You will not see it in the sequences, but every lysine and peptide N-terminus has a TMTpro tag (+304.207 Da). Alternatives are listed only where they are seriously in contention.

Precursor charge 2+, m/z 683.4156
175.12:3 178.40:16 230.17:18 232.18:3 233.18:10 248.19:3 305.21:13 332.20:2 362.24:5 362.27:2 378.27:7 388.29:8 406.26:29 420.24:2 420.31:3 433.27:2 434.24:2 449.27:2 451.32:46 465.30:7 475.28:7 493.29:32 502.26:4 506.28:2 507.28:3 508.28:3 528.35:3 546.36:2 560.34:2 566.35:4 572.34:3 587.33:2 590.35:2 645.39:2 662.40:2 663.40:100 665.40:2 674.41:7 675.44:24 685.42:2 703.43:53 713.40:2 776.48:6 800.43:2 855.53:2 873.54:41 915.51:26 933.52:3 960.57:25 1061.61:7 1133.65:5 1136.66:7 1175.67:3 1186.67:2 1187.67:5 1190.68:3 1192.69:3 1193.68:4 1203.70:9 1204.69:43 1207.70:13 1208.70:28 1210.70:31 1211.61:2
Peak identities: intact tag 305.21, a1 378.27, b1 406.26, y1 451.32, a2 465.30, b2-H2O 475.28, b2 493.29, y2 566.35, b3-H2O 572.34, b3 590.35, y3-H2O 645.39, y3 663.40, prec-H2O 2+ 674.41, a4 675.44, b4-H2O 685.42, b4 703.43, y4 776.48, y5-H2O 855.53, y5 873.54, b6 915.51, y6 960.57
Assignment: TSPLPDK (confidence 99%)
Formula: C49[13C]14H106N10[15N]4O18 | Monoisotopic mass: 1364.8161 Da | Explained intensity: 61% | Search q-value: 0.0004 | From protein: Succinate dehydrogenase assembly factor 2, mitochondrial (SDH5, Q08230) | Location: 125-131 | Observed mass: 1364.817 Da | Residues whose order the peaks leave open: none

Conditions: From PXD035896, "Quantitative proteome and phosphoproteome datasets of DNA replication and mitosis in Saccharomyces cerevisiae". Source species: Saccharomyces cerevisiae. Experimental condition: strain: W303; material: cells; genotype: wild type; medium: YEPD (yeast extract, peptone, glucose); method: TMT isobaric labelling. Enzyme: trypsin. Fragmentation was carried out by HCD.